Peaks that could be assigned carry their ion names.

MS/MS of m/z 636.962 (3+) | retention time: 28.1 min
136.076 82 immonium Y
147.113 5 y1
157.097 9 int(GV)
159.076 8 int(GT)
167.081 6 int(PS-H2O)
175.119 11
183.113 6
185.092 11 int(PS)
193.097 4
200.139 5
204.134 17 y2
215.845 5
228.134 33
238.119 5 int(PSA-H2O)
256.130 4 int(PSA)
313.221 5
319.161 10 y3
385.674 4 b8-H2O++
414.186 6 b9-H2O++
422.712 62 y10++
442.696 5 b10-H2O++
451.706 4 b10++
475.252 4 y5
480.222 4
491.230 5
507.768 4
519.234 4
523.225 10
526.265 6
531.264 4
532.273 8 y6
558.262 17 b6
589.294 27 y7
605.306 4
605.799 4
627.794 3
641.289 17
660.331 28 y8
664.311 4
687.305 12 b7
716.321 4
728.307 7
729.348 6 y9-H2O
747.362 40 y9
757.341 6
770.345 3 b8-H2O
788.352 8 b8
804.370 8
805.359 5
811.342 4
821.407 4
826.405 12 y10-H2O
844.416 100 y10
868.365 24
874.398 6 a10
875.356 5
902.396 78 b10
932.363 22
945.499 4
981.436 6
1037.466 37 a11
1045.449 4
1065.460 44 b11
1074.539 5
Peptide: GRGTADETGGYPSAGGGVDGK [secure, 99%]
Mods: none; Elemental formula: C77H121N25O32; Monoisotopic mass: 1907.8609 Da; Explained intensity: 73%; Species: Ectocarpus siliculosus; Order not fixed by the main ion series: G1-D6, G17-V18

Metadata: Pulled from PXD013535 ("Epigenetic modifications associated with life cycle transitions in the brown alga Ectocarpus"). Origin (species): Ectocarpus siliculosus. Experimental condition: strain: Ec32; material: histones from isolated nuclei; extract: acid-extracted histones, SDS-PAGE gel band, protease digest. The digestion used trypsin. The instrument was Q Exactive HF-X, and the fragmentation method was HCD.